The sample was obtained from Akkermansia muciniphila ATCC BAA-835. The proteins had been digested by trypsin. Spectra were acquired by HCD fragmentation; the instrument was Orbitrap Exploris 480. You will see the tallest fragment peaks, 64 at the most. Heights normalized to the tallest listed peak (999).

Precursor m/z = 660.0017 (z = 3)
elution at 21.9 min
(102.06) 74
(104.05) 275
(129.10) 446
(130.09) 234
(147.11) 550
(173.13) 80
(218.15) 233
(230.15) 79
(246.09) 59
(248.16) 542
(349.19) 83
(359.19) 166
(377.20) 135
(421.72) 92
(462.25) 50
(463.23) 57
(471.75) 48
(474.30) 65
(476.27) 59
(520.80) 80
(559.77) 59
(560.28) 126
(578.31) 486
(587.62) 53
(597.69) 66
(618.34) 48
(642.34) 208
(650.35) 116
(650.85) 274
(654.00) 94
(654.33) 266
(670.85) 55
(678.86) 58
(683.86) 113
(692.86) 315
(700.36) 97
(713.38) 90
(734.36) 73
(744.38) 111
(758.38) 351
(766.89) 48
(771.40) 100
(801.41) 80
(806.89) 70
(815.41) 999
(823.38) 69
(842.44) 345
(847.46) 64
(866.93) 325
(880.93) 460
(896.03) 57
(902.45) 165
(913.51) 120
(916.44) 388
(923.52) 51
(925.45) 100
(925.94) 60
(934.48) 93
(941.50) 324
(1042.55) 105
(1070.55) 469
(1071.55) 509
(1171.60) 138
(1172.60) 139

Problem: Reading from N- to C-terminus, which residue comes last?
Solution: It is lysine (K).

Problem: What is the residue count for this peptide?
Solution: Residues: 17.

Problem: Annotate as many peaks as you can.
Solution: 147.11 (y1 +K) | 218.15 (y2 +A) | 349.19 (y3 +M) | 463.23 (y4 +N) | 823.38 (y7 +QTM) | 520.80 (b9 2+) | 578.31 (b10 2+ +D) | 642.34 (b11 2+ +Q) | 692.86 (b12 2+ +T) | 758.38 (b13 2+ +M) | 815.41 (b14 2+ +N) | 880.93 (b15 2+ +M) | 916.44 (b16 2+ +A) | 129.10 (y1-H2O) | 130.09 (y1-NH3) | 902.45 (y16-H2O 2+) | 683.86 (b12-H2O 2+) | 806.89 (b14-NH3 2+) | 654.33 (p-NH3 3+) | 246.09 (MN internal) | 102.06 (imm E) | 104.05 (imm M)

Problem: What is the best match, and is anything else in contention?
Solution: RLGVRESLEDQTMNMAK, probability 99%
Another precursor seems to contribute: SIRDVEAAVETK/2 at m/z 659.35, with 248.16 (y2) | 377.20 (y3) | 476.27 (y4) | 618.34 (y6) | 700.36 (b6) | 771.40 (b7) | 842.44 (b8) | 941.50 (b9) | 1070.55 (b10) | 1171.60 (b11)